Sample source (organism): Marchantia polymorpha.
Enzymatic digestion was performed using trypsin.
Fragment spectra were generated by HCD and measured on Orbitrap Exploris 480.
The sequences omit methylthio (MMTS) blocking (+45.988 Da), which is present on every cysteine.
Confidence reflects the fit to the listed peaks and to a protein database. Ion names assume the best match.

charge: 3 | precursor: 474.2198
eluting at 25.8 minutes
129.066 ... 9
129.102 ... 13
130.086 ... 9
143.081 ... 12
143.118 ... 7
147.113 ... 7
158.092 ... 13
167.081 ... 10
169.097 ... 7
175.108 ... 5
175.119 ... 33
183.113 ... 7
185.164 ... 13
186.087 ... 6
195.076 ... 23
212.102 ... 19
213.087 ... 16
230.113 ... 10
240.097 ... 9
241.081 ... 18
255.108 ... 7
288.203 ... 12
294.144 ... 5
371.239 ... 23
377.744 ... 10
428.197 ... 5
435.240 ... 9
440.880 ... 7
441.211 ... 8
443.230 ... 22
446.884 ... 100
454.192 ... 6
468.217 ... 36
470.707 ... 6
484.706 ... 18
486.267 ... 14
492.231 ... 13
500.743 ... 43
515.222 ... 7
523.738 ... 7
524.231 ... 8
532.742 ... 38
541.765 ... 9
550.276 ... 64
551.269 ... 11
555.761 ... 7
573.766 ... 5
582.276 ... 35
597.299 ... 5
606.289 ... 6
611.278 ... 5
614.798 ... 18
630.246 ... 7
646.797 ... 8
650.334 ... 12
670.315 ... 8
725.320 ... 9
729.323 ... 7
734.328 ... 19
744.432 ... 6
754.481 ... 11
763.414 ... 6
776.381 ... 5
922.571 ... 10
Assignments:
175.119,y1 +R
288.203,y2 +I
435.240,y3 +M(ox)
532.742,y8++
582.276,y9++ +V
646.797,y10++ +E
158.092,y1-NH3
371.239,y3-CH4SO
486.267,y4-CH4SO
500.743,y8-CH4SO++
523.738,y8-H2O++
524.231,y8-NH3++
550.276,y9-CH4SO++
573.766,y9-NH3++
614.798,y10-CH4SO++
240.097,b2-H2O
241.081,b2-NH3
454.192,b4-H2O
611.278,b5-NH3
725.320,b6-NH3
484.706,b8-H2O++
230.113,a2
468.217,precursor-H2O+++
515.222,internal DRNE
Assignment: QEVDRNEDM(ox)IR
Certainty: 0.99
Other candidates: none close
Modified residues: oxidation on M9
Calculated monoisotopic mass: 1419.6412 Da
Error: -2.6 ppm
Measured neutral mass: 1419.638 Da
Order taken from the database: D4-D8